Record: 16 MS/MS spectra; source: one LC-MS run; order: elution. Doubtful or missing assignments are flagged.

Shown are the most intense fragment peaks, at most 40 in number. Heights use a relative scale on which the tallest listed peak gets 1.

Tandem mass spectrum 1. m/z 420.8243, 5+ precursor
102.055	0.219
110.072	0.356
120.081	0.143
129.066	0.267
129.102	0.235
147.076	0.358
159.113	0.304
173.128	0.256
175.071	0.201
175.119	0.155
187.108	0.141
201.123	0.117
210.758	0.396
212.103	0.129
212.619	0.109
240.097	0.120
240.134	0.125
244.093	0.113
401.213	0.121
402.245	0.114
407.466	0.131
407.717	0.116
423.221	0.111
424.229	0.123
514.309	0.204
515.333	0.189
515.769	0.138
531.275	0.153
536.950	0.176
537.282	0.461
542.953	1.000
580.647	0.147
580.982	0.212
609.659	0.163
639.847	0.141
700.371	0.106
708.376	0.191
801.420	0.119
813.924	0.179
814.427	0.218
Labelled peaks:
110.07: immonium H
147.08: internal-SS-CO
159.11: a2
173.13: internal-SL-CO
175.07: internal-SS
175.12: y1
187.11: b2
201.12: internal-SL
212.10: internal-PN
401.21: y7++
514.31: y4
542.95: y14+++
580.65: y15+++
580.98: y15+++ 13C
609.66: y16+++
639.85: y11++
700.37: y6
708.38: y12++
801.42: y7
813.92: y14++
814.43: y14++ 13C
Interpretation: VSSSLPNHQVIHTADKPNR
Certainty: very strong, 99%

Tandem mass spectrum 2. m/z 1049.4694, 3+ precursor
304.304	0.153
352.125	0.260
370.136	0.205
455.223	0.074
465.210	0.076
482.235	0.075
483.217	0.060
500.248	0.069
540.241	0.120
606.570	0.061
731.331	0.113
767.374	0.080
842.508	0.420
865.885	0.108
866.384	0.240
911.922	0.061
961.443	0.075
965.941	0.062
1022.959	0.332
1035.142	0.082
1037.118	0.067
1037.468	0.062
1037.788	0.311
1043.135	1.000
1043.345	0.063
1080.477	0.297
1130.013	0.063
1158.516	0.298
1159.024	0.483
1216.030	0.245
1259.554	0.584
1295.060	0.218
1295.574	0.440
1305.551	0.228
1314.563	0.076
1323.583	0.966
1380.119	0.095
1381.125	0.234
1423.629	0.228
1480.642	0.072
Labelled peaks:
370.14: b4-NH3
465.21: y8-NH3++
482.24: b5-H2O
483.22: b5-NH3
500.25: b5
540.24: b6-NH3
731.33: y6
865.89: y16++
866.38: y16++ 13C
911.92: b19-H2O++
965.94: y18++
1022.96: y19++
1043.14: p-H2O+++
1080.48: y20++
1130.01: y21++
1158.52: y22++
1159.02: y22++ 13C
1216.03: y23++
1259.55: y24++
1295.06: y25++
1305.55: y12
1314.56: y26-H2O++
1323.58: y26++
1380.12: y27++
1423.63: y28++
1480.64: y29++
Interpretation: QGNSLGASDGVDNTVRPGDQGSSSQPNSEER picked at isotope +1
Certainty: moderate, 80%
Close rivals: Q[+0.9840]GNSLGASDGVDNTVRPGDQGSSSQPNSEER - very weak, 10%

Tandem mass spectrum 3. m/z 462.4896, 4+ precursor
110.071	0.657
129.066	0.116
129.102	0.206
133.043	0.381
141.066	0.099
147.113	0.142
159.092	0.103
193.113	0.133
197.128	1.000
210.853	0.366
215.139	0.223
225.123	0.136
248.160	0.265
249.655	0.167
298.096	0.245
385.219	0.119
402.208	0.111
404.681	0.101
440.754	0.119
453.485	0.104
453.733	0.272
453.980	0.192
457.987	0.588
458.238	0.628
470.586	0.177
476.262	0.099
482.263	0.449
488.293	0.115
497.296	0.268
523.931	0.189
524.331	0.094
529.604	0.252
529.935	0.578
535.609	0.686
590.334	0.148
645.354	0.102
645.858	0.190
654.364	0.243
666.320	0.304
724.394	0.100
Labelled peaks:
110.07: immonium H
129.10: y1-H2O
133.04: immonium C(cam)
147.11: y1
159.09: immonium W
193.11: y3++
215.14: a2
225.12: b2-H2O
248.16: y2
249.66: y4++
298.10: internal-C[+57.0215]H
385.22: y3
440.75: y7++
457.99: p-H2O++++
458.24: p-NH3++++
482.26: y11+++
488.29: y8-H2O++
497.30: y8++
535.61: y12+++
590.33: y9++
645.35: y10-H2O++
654.36: y10++
666.32: b10-H2O++
724.39: y6
Interpretation: ELC[+57.0215]HQWLRPEIHTK
Certainty: very strong, 99%

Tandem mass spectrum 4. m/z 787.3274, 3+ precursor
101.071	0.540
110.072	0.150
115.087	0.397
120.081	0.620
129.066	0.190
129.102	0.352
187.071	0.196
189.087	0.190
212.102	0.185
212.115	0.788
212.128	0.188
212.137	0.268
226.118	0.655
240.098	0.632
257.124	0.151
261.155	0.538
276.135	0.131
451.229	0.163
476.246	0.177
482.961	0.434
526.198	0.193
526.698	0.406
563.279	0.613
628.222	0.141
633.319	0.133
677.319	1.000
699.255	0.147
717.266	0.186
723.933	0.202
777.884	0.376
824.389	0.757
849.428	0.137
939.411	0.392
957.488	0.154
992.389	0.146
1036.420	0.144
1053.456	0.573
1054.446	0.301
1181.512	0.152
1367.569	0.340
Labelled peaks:
101.07: immonium Q
120.08: immonium F
129.10: y1-H2O
187.07: internal-GE
189.09: a2
261.16: y3
276.14: internal-FQ
476.25: y5
563.28: y6
628.22: b6-H2O
677.32: y7
699.26: b7-H2O
717.27: b7
824.39: y8
939.41: y9
992.39: b9
1036.42: y10-NH3
1053.46: y10
1181.51: y11
1367.57: y13
Interpretation: DTQDGEAFQGEQNDFNSSQGGK picked at isotope +1
Certainty: strong, 90%

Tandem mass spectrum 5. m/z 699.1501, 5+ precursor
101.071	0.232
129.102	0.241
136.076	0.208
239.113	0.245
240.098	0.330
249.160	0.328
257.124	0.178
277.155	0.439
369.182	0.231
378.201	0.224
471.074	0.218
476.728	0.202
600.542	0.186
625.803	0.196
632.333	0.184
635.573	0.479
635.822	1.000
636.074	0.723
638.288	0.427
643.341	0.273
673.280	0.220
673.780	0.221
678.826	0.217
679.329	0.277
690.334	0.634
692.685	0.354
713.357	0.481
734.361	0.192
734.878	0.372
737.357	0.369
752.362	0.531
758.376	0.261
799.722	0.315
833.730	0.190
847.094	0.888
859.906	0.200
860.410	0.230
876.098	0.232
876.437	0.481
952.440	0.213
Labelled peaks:
101.07: immonium Q
239.11: b2
369.18: b8++
476.73: b10++
638.29: b7
643.34: y5
734.36: y20+++
734.88: y13++
737.36: b8
847.09: y24+++
876.10: y25+++
876.44: y25+++ 13C
952.44: b10
Interpretation: THTSGPGVQSPGLATGESTEKPPQGEVAFPHHPR picked at isotope +1
Certainty: weak, 60%
Close rivals: none of these - weak, 40%

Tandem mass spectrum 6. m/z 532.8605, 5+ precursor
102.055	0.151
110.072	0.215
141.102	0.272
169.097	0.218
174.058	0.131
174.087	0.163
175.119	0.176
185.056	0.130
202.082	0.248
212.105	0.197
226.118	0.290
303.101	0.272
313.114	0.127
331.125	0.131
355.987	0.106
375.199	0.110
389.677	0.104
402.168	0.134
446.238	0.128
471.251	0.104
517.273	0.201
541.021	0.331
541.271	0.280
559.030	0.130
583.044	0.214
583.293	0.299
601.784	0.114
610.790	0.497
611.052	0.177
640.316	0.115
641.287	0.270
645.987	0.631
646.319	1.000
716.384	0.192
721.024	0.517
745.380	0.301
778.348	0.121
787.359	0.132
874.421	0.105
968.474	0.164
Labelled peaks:
102.06: immonium E
110.07: immonium H
174.09: a2
175.12: y1
185.06: b2-NH3
202.08: b2
313.11: b3-H2O
331.13: b3
389.68: y6++
601.78: y10-H2O++
610.79: y10++
641.29: y5
645.99: y16+++
646.32: y16+++ 13C
716.38: internal-PHRPLD
721.02: y18+++
778.35: y6
968.47: y16++
Interpretation: NSEPAPQPHRPLDPLTMHSTYDR picked at isotope +1
Certainty: strong, 90%

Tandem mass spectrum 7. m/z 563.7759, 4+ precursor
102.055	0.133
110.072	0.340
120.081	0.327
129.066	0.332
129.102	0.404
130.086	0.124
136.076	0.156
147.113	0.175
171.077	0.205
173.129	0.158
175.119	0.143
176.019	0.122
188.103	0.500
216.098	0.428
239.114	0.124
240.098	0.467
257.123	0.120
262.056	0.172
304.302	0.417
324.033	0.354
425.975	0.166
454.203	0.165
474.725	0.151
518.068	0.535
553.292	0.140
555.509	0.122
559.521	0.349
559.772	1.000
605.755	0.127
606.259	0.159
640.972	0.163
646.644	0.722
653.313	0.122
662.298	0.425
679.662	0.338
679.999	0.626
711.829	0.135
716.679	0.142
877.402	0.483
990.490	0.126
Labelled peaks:
102.06: immonium E
110.07: immonium H
120.08: immonium F
129.10: y1-H2O
130.09: y1-NH3
147.11: y1
188.10: a2
216.10: b2
559.52: p-NH3++++
646.64: y16+++
653.31: y5
679.66: y17+++
680.00: y17+++ 13C
877.40: y7
990.49: y8
Interpretation: NTVTC[+57.0215]HHELAVLSHETFEK
Certainty: strong, 90%

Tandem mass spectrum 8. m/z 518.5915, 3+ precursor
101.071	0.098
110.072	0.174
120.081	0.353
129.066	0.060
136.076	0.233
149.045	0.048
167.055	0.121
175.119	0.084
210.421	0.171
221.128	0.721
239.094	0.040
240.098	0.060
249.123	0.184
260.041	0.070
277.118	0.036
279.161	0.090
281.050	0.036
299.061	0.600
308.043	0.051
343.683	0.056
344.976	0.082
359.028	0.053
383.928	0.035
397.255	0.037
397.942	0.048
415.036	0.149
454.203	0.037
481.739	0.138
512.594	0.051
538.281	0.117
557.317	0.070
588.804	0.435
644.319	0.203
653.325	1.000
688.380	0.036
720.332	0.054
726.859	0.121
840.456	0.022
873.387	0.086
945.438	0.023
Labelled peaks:
120.08: immonium F
175.12: y1
221.13: a2
249.12: b2
277.12: internal-FE
279.16: y4++
343.68: y5++
481.74: y7++
538.28: y8++
557.32: y4
588.80: y9++
644.32: y10-H2O++
653.33: y10++
726.86: y11++
945.44: y7-NH3
Interpretation: TFETIFEEPRER
Certainty: very strong, 99%

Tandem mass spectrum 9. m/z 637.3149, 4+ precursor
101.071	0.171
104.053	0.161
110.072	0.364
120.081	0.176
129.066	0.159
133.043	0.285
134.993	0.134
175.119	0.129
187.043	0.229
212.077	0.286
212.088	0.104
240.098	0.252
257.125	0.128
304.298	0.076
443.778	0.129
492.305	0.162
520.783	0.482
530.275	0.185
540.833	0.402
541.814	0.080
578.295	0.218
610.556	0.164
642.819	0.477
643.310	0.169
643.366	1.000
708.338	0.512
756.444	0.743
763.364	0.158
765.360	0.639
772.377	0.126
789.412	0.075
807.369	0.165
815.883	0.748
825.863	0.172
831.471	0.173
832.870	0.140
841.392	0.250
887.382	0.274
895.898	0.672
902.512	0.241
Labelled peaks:
101.07: immonium Q
104.05: immonium M
110.07: immonium H
133.04: immonium C(cam)
175.12: y1
257.13: b4-NH3++
520.78: y8++
530.28: b4
578.30: y9++
642.82: y10++
643.37: b5
708.34: y11++
756.44: b6
765.36: y12++
807.37: y13-NH3++
815.88: y13++
887.38: y14-NH3++
895.90: y14++
Interpretation: LREMLIC[+57.0215]TNMEDLREQTHTR
Certainty: very strong, 99%

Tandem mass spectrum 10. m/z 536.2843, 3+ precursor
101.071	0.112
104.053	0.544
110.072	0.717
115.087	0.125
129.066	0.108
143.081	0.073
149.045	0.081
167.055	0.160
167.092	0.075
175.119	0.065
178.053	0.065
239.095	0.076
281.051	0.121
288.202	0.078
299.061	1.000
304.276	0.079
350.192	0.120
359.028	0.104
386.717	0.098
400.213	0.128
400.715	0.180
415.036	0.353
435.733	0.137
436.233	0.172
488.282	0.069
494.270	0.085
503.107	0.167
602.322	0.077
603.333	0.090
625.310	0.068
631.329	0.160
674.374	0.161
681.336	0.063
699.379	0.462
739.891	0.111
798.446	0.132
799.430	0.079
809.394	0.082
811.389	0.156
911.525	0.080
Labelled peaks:
101.07: a2
104.05: immonium M
110.07: immonium H
129.07: b2
175.12: y1
288.20: y2
350.19: y6++
400.21: y3-NH3
488.28: y4
602.32: y5
674.37: y12++
699.38: y6
739.89: y13++
798.45: y7
809.39: b8
911.53: y8
Interpretation: GAMGLEHIVPNAELR
Certainty: very strong, 99%

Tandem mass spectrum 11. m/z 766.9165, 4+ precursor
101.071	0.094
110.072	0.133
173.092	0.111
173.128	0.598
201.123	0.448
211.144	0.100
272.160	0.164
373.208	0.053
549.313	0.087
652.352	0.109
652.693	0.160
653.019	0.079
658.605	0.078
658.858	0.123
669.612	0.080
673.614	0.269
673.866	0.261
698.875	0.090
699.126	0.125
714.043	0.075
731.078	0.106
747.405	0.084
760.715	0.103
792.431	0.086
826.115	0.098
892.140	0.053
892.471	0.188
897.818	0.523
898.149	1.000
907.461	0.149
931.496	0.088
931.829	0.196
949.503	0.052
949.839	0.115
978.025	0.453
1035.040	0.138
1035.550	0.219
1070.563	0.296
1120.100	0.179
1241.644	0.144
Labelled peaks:
101.07: immonium Q
173.09: internal-AT
173.13: a2
201.12: b2
211.14: internal-PL
272.16: b3
373.21: b4
652.35: y18+++
652.69: y18+++ 13C
698.88: y26++++
699.13: y26++++ 13C
714.04: y20+++
897.82: y25+++
898.15: y25+++ 13C
931.50: y26+++
931.83: y26+++ 13C
978.03: y18++
1035.04: y19++
1035.55: y19++ 13C
1070.56: y20++
1120.10: y21++
Interpretation: TVATPLNQVANPNSAIFGGARPREEVVQK picked at isotope +1
Certainty: moderate, 75%
Close rivals: TVATPLN[+0.9840]QVANPNSAIFGGARPREEVVQK - very weak, 10%; none of these - very weak, 15%

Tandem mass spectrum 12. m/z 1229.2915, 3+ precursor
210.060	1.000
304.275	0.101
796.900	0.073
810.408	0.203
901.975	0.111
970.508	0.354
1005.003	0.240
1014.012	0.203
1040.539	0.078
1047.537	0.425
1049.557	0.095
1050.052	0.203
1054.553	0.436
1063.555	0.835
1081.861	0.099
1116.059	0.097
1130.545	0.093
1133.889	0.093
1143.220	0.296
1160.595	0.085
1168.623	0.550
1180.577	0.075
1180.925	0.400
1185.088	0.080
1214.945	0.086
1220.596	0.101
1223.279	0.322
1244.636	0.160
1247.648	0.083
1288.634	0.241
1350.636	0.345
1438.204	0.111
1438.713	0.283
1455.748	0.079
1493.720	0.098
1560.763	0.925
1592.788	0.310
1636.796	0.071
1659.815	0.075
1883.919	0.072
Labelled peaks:
796.90: b13++
810.41: y6
901.98: b15++
970.51: b16++
1005.00: b17-H2O++
1014.01: b17++
1047.54: y18++
1054.55: b18-H2O++
1063.56: b18++
1116.06: y19++
1168.62: b20++
1223.28: p-H2O+++
1247.65: b10
1288.63: y22++
1350.64: y11
1438.20: y24++
1438.71: b25++
1455.75: b12
1493.72: y25-NH3++
1560.76: y13
1592.79: b13
1636.80: b28-NH3++
1659.82: y14
1883.92: y16
Interpretation: LALEQQQWLHAHHPLHSVPLPAQEDYYSHLK
Certainty: strong, 90%

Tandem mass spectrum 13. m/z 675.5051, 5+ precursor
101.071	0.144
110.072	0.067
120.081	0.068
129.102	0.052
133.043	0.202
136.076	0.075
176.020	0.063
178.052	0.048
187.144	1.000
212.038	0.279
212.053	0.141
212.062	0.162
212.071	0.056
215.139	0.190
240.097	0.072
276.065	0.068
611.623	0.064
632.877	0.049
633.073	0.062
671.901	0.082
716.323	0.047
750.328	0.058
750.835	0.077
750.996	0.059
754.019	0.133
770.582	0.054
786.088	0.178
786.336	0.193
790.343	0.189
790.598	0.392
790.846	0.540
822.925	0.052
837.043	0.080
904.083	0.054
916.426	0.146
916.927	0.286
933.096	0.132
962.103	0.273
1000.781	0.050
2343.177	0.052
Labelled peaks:
101.07: immonium Q
110.07: immonium H
120.08: immonium F
129.10: y1-H2O
133.04: immonium C(cam)
136.08: immonium Y
187.14: a2
215.14: b2
671.90: p-NH3^5
750.33: y18+++
837.04: y20+++
Interpretation: TLC[+57.0215]DSSSLLFHQISPSRDNHYEFSDC[+57.0215]EK picked at isotope +1
Certainty: weak, 55%
Close rivals: none of these - weak, 45%

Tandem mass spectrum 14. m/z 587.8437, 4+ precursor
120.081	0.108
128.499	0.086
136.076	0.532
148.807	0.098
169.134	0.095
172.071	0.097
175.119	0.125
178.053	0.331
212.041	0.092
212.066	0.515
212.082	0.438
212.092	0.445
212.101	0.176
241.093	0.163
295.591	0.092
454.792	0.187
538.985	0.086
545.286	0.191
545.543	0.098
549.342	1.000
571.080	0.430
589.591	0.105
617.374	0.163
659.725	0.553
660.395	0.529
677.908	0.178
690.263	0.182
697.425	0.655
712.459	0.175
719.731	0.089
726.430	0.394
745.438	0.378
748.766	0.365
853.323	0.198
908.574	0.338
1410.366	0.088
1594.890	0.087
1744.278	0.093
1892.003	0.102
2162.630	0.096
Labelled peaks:
172.07: b2
175.12: y1
241.09: b3-H2O
549.34: y10++
659.73: y18+++
677.91: y13++
697.43: y19+++
726.43: y20+++
745.44: y21+++
Interpretation: NGSLQRPLQSGIPTLVVGSLRR
Certainty: strong, 90%

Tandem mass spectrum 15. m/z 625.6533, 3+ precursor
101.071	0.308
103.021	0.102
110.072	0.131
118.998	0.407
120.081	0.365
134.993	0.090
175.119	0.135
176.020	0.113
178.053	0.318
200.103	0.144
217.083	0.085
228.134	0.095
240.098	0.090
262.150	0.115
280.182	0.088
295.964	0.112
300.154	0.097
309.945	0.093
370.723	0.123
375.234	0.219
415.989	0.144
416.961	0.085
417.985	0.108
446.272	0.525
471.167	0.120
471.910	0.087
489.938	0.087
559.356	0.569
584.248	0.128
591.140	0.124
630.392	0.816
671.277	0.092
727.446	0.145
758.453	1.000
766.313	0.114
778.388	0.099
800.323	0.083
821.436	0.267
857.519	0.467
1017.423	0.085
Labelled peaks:
101.07: immonium Q
175.12: y1
200.10: internal-AQ
217.08: internal-SE
228.13: internal-NL
262.15: y2
280.18: y5++
370.72: y7-H2O++
375.23: y3
446.27: y4
471.17: b4-H2O
559.36: y5
584.25: b5-H2O
630.39: y6
671.28: b6-H2O
758.45: y7
800.32: b7-H2O
857.52: y8
1017.42: b9
Interpretation: ENMNLSEAQVQALALSR picked at isotope +1
Certainty: strong, 90%

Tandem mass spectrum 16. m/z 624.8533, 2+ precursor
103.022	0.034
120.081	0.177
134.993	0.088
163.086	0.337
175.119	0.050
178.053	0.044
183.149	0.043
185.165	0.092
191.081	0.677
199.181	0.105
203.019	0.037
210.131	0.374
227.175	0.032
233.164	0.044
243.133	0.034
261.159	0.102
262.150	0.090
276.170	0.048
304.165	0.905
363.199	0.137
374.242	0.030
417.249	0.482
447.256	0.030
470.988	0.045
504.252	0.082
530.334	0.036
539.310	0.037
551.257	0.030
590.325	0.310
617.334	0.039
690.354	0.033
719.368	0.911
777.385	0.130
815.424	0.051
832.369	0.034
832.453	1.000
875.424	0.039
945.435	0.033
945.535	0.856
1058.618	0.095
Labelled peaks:
120.08: immonium F
163.09: a1
175.12: y1
191.08: b1
199.18: internal-IL-CO
227.18: internal-IL
243.13: internal-LE
262.15: y2
276.17: a2
304.17: b2
363.20: y3
417.25: b3
530.33: b4
590.33: y5
719.37: y6
815.42: y7-NH3
832.45: y7
945.54: y8
1058.62: y9
Interpretation: [+43.0058]-FILLENLTSR
Certainty: very strong, 99%

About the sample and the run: The sample was obtained from Homo sapiens. Sample details: strain: U2OS; material: cells; method: Q Exactive HF. The protease here was trypsin. Fragmentation used: HCD.